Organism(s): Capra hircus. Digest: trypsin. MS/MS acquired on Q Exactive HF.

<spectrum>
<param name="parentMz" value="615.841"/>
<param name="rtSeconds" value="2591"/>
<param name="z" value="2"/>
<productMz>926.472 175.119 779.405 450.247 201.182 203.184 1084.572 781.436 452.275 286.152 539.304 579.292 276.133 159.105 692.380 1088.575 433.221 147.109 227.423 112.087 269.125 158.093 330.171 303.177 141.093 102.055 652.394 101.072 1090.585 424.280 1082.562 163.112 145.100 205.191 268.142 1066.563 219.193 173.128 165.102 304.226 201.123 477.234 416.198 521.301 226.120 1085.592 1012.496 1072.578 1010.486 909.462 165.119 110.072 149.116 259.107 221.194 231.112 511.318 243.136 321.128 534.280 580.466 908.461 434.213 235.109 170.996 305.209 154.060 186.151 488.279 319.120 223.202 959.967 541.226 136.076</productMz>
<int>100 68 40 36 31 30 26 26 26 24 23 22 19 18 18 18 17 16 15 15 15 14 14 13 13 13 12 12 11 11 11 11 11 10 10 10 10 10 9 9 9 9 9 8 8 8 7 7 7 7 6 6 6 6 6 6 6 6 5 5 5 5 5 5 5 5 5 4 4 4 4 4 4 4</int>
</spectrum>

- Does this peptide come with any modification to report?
  Yes, modified as follows: an iTRAQ 8-plex tag on the N-terminus.

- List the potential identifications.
  1) (itraq8)-FSLEFQR 99%

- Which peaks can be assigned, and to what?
    175.12 y1
  779.41 y6
  450.25 y3
  781.44 b4
  452.28 b1
  286.15 y2-NH3
  539.30 b2
  579.29 y4
  692.38 y5
  433.22 y3-NH3
  112.09 R-NH3 immonium
  158.09 y1-NH3
  303.18 y2
  102.06 E immonium
  652.39 b3
  101.07 Q immonium
  424.28 a1
  477.23 int(SLEF)
  521.30 b2-H2O
  511.32 a2